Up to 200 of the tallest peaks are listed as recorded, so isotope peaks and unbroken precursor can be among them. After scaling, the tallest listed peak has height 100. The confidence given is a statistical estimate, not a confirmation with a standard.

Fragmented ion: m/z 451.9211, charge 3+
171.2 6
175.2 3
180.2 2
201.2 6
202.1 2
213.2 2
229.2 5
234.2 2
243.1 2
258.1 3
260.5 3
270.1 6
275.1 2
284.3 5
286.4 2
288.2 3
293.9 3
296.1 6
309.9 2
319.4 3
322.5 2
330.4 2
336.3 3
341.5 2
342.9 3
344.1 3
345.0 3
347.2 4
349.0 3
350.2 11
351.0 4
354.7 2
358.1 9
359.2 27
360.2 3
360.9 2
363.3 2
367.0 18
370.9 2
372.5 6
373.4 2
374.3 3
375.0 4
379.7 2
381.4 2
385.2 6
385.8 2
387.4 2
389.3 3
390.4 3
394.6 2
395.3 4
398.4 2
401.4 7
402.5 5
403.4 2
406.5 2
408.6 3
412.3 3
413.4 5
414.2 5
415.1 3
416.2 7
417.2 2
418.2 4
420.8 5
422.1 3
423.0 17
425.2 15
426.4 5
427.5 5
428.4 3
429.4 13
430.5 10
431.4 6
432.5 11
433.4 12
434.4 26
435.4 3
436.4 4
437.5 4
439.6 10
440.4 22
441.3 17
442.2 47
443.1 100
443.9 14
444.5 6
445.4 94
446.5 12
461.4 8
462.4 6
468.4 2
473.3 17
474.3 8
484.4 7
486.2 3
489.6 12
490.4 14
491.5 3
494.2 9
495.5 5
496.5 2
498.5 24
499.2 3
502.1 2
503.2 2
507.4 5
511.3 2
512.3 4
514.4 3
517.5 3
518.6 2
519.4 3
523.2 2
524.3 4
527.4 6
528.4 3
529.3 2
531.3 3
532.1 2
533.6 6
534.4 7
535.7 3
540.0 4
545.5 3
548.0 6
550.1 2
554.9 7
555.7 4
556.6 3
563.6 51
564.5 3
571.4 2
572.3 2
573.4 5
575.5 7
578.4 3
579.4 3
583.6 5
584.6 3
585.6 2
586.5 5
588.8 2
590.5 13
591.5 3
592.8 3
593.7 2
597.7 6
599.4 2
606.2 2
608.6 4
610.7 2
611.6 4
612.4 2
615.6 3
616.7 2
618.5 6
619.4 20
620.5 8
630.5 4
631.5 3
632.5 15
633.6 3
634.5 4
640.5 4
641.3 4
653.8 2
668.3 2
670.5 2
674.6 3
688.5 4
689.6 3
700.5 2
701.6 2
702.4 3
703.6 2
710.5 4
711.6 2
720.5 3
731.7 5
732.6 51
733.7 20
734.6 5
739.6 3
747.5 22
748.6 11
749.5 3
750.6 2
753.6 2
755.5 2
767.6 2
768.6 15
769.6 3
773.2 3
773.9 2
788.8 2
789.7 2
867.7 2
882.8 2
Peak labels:
175.2 → y1
229.2 → b2
358.1 → y7++
359.2 → y3
360.2 → y3 isotope
432.5 → b9-H2O++
473.3 → y4
498.5 → b10++
563.6 → y11++
590.5 → b12++
768.6 → b8
769.6 → b8 isotope
Best match: DLSKPVGALNPSR - probable, 95%
Modified residues: none | Calculated monoisotopic mass: 1352.7412 Da | Mass error: +0.2 ppm | Matched intensity: 13% | Bonds covered: 6 of 12 | Precursor neutral mass: 1352.741 Da

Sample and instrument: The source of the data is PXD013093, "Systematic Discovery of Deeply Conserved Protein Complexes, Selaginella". The biological source of the sample is Selaginella moellendorffii. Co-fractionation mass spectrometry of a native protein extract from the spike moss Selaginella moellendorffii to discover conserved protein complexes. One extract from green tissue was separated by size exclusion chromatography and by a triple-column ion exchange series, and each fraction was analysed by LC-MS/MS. Experimental condition: run type: fraction series; material: green tissue; extract: native protein extract, size exclusion chromatography; fraction: SEC fraction 12. For digestion, trypsin was used. Mass spectrometer used: Orbitrap Fusion Lumos. Fragments were measured at unit resolution, so match them within 0.5 m/z.